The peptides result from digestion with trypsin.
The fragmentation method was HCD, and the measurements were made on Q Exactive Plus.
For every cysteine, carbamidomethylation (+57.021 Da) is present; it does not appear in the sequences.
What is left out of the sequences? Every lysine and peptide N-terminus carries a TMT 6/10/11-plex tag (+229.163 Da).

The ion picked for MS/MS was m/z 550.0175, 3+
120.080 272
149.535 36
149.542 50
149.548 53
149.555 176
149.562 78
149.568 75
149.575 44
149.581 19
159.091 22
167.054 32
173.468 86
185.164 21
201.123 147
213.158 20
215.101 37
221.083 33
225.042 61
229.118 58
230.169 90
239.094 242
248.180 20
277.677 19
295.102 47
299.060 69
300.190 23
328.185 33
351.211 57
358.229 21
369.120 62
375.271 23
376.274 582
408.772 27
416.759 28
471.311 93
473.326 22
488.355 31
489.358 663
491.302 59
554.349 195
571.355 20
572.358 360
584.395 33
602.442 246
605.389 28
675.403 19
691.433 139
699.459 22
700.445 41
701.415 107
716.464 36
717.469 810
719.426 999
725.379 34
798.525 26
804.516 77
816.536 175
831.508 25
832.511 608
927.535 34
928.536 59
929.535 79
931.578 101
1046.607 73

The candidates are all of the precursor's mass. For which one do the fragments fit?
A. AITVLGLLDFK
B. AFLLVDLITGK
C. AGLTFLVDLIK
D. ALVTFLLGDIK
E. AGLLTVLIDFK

Option: C; peptide: AGLTFLVDLIK. Matches among the b and y ions: 1 for A, 1 for B, 13 for C, 2 for D and 4 for E.

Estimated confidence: 99%
Peak assignments: [(120.080, "immonium F"), (185.164, "int LV-CO"), (201.123, "int DL-CO"), (213.158, "int LV"), (215.101, "int VD"), (229.118, "int DL"), (230.169, "whole tag"), (328.185, "int LVD"), (358.229, "b2"), (376.274, "y1"), (408.772, "y5++"), (471.311, "b3"), (489.358, "y2"), (554.349, "b4-H2O"), (572.358, "b4"), (602.442, "y3"), (691.433, "a5"), (699.459, "y4-H2O"), (700.445, "y4-NH3"), (701.415, "b5-H2O"), (717.469, "y4"), (719.426, "b5"), (798.525, "y5-H2O"), (804.516, "a6"), (816.536, "y5"), (832.511, "b6"), (931.578, "b7"), (1046.607, "b8")]